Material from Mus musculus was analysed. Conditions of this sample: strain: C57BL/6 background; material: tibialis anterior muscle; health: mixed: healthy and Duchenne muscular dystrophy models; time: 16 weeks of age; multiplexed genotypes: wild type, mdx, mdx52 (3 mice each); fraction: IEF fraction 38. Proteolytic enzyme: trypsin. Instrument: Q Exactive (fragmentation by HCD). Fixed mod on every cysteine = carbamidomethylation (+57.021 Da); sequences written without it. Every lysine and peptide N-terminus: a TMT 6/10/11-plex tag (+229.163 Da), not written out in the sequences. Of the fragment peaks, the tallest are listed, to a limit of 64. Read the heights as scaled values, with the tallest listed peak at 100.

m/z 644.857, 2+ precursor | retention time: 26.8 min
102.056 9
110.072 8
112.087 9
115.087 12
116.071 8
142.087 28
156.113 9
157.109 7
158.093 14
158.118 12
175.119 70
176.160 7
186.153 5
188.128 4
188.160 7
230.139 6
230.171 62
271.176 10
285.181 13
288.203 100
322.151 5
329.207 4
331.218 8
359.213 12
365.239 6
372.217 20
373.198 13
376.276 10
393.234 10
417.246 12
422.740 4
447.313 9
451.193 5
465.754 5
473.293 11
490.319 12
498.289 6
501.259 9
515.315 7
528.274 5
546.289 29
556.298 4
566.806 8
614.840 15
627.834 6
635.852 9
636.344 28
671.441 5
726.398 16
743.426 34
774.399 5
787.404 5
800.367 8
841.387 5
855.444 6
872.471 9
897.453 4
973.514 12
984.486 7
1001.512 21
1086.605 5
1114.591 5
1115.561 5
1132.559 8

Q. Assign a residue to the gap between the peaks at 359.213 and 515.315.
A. The peaks are 156.102 apart, matching arginine (R) with residue mass 156.101.

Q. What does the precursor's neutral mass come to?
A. It comes to 1287.699 Da, via (m/z − 1.00728) × 2.

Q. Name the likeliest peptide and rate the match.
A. ERLDEELR
Reliability: 99%
Alternative assignments: none found

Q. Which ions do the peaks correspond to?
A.
y1: 175.119
y2: 288.203
y3: 417.246
y4: 546.289
y6: 774.399
y7++: 465.754
b1: 359.213
b2: 515.315
b4: 743.426
b4++: 372.217
b5: 872.471
b6: 1001.512
b6++: 501.259
b7: 1114.591
y1-H2O: 157.109
y1-NH3: 158.093
y2-NH3: 271.176
y4-H2O: 528.274
b2-NH3: 498.289
b4-NH3: 726.398
b5-NH3: 855.444
b6-NH3: 984.486
a1: 331.218
a6: 973.514
a7: 1086.605
precursor-H2O++: 635.852
precursor-NH3++: 636.344
immonium E: 102.056
immonium R-NH3: 112.087
cleaved tag: 230.171

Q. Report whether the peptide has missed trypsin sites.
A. 1: after R2.